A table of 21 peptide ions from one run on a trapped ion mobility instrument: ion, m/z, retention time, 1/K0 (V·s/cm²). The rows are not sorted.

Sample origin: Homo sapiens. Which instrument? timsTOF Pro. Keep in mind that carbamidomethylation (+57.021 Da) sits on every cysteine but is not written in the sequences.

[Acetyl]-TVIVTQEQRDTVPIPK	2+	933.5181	70.1	1.193
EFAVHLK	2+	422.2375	33.4	0.802
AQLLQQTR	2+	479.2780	23.9	0.830
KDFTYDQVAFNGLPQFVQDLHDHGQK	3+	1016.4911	76.5	1.122
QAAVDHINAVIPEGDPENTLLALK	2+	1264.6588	79.3	1.316
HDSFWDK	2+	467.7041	26.6	0.827
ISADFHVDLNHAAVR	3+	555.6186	50.3	0.850
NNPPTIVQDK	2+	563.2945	26.8	0.873
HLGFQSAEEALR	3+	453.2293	45.5	0.788
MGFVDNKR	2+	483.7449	19.7	0.830
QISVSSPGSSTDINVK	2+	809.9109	44.5	1.042
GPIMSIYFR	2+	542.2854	65.5	0.880
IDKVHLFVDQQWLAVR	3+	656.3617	71.4	0.891
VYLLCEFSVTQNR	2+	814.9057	73.1	1.074
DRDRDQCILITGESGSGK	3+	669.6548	33.0	0.857
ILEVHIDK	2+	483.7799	36.4	0.848
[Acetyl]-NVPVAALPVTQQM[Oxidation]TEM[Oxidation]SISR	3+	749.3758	74.0	0.952
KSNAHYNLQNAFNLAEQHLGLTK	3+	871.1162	66.9	1.081
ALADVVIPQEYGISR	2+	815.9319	70.0	1.062
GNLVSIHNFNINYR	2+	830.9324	58.9	1.096
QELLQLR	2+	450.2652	45.4	0.830